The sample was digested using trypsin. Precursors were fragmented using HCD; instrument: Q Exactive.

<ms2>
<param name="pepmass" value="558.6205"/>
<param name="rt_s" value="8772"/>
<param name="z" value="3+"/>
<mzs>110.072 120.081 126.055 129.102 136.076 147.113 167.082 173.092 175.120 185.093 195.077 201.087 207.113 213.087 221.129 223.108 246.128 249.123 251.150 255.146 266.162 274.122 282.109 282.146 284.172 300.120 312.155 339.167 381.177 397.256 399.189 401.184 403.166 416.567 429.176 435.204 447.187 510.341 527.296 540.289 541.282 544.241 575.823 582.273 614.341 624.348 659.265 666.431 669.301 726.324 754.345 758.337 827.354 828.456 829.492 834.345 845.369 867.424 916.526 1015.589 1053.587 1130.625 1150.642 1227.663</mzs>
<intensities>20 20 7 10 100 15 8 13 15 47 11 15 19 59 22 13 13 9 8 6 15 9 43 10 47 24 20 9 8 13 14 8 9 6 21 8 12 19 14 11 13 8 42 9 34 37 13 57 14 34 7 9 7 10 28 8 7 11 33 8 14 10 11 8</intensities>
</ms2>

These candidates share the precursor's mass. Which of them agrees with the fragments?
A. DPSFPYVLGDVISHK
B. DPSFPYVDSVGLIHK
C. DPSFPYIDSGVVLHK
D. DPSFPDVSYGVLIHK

D

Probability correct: 0.90
Also possible: PDSFPDVSYGVLIHK, 0.05
Fragment assignments (top candidate): 110.072 -> imm H; 120.081 -> imm F; 129.102 -> y1-H2O; 136.076 -> imm Y; 147.113 -> y1; 185.093 -> a2; 195.077 -> b2-H2O; 213.087 -> b2; 251.150 -> IH internal; 266.162 -> y2-H2O; 282.109 -> b3-H2O; 284.172 -> y2; 300.120 -> b3; 312.155 -> PDV internal; 397.256 -> y3; 399.189 -> PDVS internal; 429.176 -> b4-H2O; 447.187 -> b4; 510.341 -> y4; 544.241 -> b5; 614.341 -> y11++; 659.265 -> b6; 666.431 -> y6; 758.337 -> b7; 827.354 -> b8-H2O; 829.492 -> y7; 845.369 -> b8; 916.526 -> y8; 1015.589 -> y9; 1130.625 -> y10
Another precursor seems to contribute: C[Carbamidomethyl]LEPYGNLGSFMER (3+), giving 175.120 -> y1; 274.122 -> b2; 403.166 -> b3; 435.204 -> y3; 582.273 -> y4; 669.301 -> y5; 726.324 -> y6; 834.345 -> b7